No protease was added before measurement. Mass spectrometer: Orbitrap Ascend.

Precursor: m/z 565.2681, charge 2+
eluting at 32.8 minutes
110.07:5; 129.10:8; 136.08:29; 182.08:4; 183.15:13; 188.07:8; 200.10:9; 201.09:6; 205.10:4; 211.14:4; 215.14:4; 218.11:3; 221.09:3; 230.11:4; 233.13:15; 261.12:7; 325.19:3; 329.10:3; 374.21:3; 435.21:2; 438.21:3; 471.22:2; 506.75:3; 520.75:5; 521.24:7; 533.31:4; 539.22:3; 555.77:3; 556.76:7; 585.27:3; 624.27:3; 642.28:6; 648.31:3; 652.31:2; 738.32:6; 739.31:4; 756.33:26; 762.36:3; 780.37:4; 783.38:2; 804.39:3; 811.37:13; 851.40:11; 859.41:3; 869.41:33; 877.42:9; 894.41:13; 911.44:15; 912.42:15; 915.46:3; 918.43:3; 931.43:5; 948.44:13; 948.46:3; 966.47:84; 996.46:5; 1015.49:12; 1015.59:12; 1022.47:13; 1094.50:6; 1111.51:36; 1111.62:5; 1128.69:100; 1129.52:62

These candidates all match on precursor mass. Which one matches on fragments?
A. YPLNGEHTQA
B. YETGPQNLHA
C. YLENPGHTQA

Result: A, YPLNGEHTQA.

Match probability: 99%
Peak assignments:
  966.47 y9
  1129.52 p
  869.41 y8
  136.08 imm. Y
  756.33 y7
  912.42 b8
  233.13 a2
  183.15 int. PL-CO
  811.37 b7
  894.41 b8-H2O
  1022.47 b9-H2O
  851.40 y8-H2O
  200.10 y2-H2O
  261.12 b2
  556.76 p-NH3²⁺
  738.32 y7-H2O
  201.09 y2-NH3
  642.28 y6
  110.07 imm. H
  520.75 b9²⁺
  230.11 int. TQ
  211.14 int. PL
  739.31 y7-NH3
  648.31 int. PLNGEH
  438.21 y4-H2O
  218.11 y2
  585.27 y5
  624.27 y6-H2O
  325.19 int. PLN
  374.21 b3
  471.22 b4-NH3
  783.38 a7
  435.21 y8²⁺